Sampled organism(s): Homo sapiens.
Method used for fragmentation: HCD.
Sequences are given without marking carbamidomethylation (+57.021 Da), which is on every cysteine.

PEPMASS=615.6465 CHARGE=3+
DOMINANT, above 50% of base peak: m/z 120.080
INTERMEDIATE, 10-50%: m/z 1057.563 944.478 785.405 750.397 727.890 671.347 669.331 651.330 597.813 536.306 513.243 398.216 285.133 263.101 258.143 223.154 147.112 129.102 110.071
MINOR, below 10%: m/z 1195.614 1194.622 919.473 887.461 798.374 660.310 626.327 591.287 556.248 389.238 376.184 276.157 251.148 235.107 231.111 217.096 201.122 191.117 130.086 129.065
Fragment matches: 147.112 y_1, 276.157 y_2, 389.238 y_3, 536.306 y_4, 651.330 y_5, 750.397 y_6, 887.461 y_7, 944.478 y_8, 1057.563 y_9, 671.347 y_11^2+, 727.890 y_12^2+, 129.065 b_2, 597.813 b_11^2+, 785.405 b_14^2+, 129.102 y_1-18, 130.086 y_1-17, 258.143 y_2-18, 223.154 HI-28 internal, 235.107 FD-28 internal, 251.148 HI internal, 263.101 FD internal, 285.133 FH internal, 376.184 FDL internal, 398.216 LFH internal, 513.243 DLFH internal, 110.071 imm(H), 120.080 imm(F)
Proposed sequence: GAFDLFHIGHVDFLEK
Certainty: 0.99
Elemental formula: C88H125N21O23
Theoretical neutral mass: 1843.9257 Da
Share of listed intensity explained: 83%
Backbone bonds with an ion: 12 of 15
Protein: Ethanolamine-phosphate cytidylyltransferase (PCYT2, Q99447)
Organism: Homo sapiens
Precursor neutral mass: 1843.918 Da